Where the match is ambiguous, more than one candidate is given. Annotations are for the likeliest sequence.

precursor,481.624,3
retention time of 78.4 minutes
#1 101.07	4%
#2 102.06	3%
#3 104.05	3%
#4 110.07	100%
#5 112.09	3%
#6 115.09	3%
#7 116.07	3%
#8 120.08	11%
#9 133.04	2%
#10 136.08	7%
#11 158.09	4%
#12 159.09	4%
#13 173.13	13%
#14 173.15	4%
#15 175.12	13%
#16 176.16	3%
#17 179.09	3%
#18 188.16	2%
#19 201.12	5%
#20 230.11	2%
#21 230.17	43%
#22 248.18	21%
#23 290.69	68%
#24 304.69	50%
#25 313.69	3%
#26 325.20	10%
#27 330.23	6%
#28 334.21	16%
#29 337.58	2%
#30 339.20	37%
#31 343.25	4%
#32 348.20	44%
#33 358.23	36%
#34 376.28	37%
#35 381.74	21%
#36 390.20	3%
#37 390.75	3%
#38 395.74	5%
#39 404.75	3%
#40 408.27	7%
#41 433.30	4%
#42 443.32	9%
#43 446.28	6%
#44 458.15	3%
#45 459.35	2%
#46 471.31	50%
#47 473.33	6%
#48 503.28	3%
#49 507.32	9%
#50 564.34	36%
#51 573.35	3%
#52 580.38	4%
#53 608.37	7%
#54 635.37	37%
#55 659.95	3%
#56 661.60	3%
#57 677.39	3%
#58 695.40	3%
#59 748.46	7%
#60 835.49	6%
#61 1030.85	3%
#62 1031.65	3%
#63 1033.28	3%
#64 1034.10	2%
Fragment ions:
376.28: y1+ +K[+229.1629]
507.32: y2+ +M
564.34: y3+ +G
635.37: y4+ +A
748.46: y5+ +L
835.49: y6+ +S
358.23: b1+ +[+229.1629]-Q
471.31: b2+ +L
608.37: b3+ +H
304.69: b3++
695.40: b4+ +S
348.20: b4++
404.75: b5++ +L
677.39: b4-H2O+
339.20: b4-H2O++
395.74: b5-H2O++
330.23: a1+
443.32: a2+
580.38: a3+
173.13: int SL-CO
201.12: int SL
101.07: imm. Q
104.05: imm. M
110.07: imm. H
230.17: whole tag
Best match: [+229.1629]-QLHSLAGMK[+229.1629], probability 99%
Modifications: a TMT 6/10/11-plex tag on the N-terminus and a TMT 6/10/11-plex tag on K9 | Molecular formula: C58[13C]8H113N15[15N]2O16S | Monoisotopic mass: 1441.8481 Da | Intensity explained: 67% | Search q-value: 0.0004 | Measured neutral mass: 1441.850 Da

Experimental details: Organism of origin: Mus musculus. Conditions of this sample: material: primary lung fibroblasts; tmt channels: control, hypoosmotic, hyperosmotic, low temperature, high temperature (duplicates) mixed in one run. Digestion enzyme: trypsin. Fragmentation: HCD; instrument: Q Exactive.